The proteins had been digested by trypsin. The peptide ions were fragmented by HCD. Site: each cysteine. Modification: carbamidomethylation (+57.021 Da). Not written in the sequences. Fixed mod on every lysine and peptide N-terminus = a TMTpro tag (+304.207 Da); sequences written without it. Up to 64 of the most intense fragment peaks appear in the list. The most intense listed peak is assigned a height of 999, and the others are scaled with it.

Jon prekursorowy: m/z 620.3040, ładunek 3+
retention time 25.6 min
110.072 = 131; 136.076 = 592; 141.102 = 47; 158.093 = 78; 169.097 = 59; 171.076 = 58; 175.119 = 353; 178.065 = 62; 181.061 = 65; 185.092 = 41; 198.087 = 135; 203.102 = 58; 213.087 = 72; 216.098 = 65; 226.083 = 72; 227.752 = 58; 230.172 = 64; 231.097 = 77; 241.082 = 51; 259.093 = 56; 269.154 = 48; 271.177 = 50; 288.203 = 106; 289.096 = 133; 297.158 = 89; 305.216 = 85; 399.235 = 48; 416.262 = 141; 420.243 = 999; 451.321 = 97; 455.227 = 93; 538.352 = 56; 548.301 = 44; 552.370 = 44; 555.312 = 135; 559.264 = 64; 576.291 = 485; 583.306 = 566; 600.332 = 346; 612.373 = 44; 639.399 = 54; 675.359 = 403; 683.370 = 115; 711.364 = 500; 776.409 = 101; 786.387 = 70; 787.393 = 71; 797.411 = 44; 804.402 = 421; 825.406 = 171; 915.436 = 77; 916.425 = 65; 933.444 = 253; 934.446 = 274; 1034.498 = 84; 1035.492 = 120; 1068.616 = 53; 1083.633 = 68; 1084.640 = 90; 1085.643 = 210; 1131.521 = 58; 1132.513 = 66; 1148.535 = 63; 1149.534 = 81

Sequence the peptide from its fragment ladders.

With a charge of 3+, the precursor at m/z 620.3040 amounts to 1857.890 Da as a neutral molecule.

y series read C-terminus first; origin at water plus a proton (19.018):
y1 175.119: +156.101 = R
y2 288.203: +113.084 = L/I
y3 416.262: +128.059 = Q
y4 576.291: +160.029 = C(+57.02)
y5 675.359: +99.068 = V
y6 804.402: +129.043 = E
y7 933.444: +129.042 = E
y8 1034.498: +101.054 = T
y9 1148.535: +114.037 = N
Beyond the last y ion, up to the whole peptide (MH+): 710.36 = a gap, not read here

b series (read from the N-terminus; start 1.007, a proton):
b1 420.243: +419.236 = D with the terminal +304.21
b2 583.306: +163.063 = Y
b3 711.364: +128.058 = Q
b4 825.406: +114.042 = N

DYQNTEEVCQLR is the matched peptide, and its calculated mass is 1857.885 Da. Telling L from I takes more than these masses.

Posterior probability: 0.99
Assigned peaks: 136.076 = immonium Y | 158.093 = y1-NH3 | 175.119 = y1 | 198.087 = int. NT-H2O | 203.102 = int. TE-CO | 213.087 = int. TE-H2O | 216.098 = int. NT | 231.097 = int. TE | 241.082 = int. EE-H2O | 259.093 = int. EE | 271.177 = y2-NH3 | 288.203 = y2 | 289.096 = int. CQ | 305.216 = intact tag | 399.235 = y3-NH3 | 416.262 = y3 | 420.243 = b1 | 555.312 = a2 | 559.264 = y4-NH3 | 576.291 = y4 | 583.306 = b2 | 675.359 = y5 | 683.370 = a3 | 711.364 = b3 | 786.387 = y6-H2O | 787.393 = y6-H2O iso1 | 797.411 = a4 | 804.402 = y6 | 825.406 = b4 | 915.436 = y7-H2O | 916.425 = y7-NH3 | 933.444 = y7 | 934.446 = y7 iso1 | 1034.498 = y8 | 1148.535 = y9 | 1149.534 = y9 iso1